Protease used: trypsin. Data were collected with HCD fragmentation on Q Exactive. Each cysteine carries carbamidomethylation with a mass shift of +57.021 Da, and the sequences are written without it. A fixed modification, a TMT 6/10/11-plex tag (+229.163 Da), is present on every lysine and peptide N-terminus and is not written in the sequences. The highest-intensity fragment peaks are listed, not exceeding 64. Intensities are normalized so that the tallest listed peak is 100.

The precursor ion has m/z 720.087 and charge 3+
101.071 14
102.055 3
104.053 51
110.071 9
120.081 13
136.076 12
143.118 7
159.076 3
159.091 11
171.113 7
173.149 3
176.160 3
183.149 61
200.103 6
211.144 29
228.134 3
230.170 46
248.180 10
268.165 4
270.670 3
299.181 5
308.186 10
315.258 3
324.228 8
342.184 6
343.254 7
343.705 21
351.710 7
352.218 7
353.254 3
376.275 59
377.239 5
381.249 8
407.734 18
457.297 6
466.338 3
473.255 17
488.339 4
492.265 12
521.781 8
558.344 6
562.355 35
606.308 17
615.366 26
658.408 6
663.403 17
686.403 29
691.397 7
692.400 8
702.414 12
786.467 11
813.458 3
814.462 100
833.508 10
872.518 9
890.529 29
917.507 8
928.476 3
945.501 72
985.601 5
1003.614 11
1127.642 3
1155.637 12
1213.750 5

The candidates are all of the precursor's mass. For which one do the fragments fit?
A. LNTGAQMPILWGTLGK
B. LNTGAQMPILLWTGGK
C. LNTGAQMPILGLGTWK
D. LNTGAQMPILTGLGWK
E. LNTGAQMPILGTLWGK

C, that is, LNTGAQMPILGLGTWK. Matching the b and y ions to the spectrum gives 12 for A, 12 for B, 15 for C, 13 for D and 13 for E.

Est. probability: 0.99
Interpreted peaks:
y1: 376.275
y2: 562.355
y3: 663.403
y5: 833.508
y6: 890.529
y7: 1003.614
y9: 1213.750
b1: 343.254
b2: 457.297
b3: 558.344
b4: 615.366
b5: 686.403
b6: 814.462
b7: 945.501
b9: 1155.637
y4-H2O: 702.414
y4-H2O++: 351.710
y6-H2O: 872.518
y7-H2O: 985.601
b7-NH3: 928.476
a1: 315.258
a5: 658.408
a6: 786.467
a7: 917.507
a9: 1127.642
internal-LG-CO: 143.118
internal-TG: 159.076
internal-LG: 171.113
internal-PI-CO: 183.149
internal-AQ: 200.103
internal-PI: 211.144
internal-GLG: 228.134
internal-PIL: 324.228
internal-MPI: 342.184
internal-PILG: 381.249
imm Q: 101.071
imm M: 104.053
imm W: 159.091
tag ion: 230.170